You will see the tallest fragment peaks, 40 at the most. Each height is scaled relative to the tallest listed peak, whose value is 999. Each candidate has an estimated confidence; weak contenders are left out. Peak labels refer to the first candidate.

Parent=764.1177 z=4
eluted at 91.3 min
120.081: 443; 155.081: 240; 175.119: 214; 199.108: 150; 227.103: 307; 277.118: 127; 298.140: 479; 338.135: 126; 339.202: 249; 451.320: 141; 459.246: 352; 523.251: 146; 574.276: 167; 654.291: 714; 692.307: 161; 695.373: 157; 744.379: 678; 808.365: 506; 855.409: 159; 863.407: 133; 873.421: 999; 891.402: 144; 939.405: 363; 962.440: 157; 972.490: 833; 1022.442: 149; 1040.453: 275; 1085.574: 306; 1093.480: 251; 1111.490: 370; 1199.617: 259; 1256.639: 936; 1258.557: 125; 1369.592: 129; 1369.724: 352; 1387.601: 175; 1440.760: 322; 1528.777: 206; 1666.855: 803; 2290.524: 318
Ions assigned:
120.08 → immonium F
155.08 → int PG
175.12 → y1
199.11 → int EP-CO
227.10 → int EP
277.12 → int FE
298.14 → int PEA
459.25 → y3
574.28 → y4
654.29 → b3
744.38 → y6
808.37 → b5
855.41 → y7-H2O
873.42 → y7
939.41 → b6
972.49 → y8
1022.44 → b7-H2O
1040.45 → b7
1085.57 → y9
1093.48 → b8-H2O
1111.49 → b8
1199.62 → y10
1256.64 → y11
1258.56 → b9
1369.59 → b10-H2O
1369.72 → y12
1387.60 → b10
1440.76 → y13
1666.86 → y15
Best candidate: (tmtpro)-MCDPGMTAFEPEALGNLVEGLDFHR (confidence 99%)
Chemical formula: C127[13C]7H206N32[15N]2O41S3
Precursor error: -0.0 ppm
Matched intensity: 85%
From protein: Calcium/calmodulin-dependent protein kinase type II subunit alpha (Camk2a, P11275)
Protein positions: 372-396
Organism: Rattus norvegicus

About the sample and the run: The sample was taken from Rattus norvegicus. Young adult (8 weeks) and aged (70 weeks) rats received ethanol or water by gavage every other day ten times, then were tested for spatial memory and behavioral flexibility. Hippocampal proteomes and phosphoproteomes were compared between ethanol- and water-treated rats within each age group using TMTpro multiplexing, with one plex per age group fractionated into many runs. Experimental condition: material: hippocampus; time: young adult (8 weeks old at start); tmt mix: ethanol gavage and water gavage rats; fraction: 24. Protein cleavage by trypsin. Spectra from Q Exactive HF.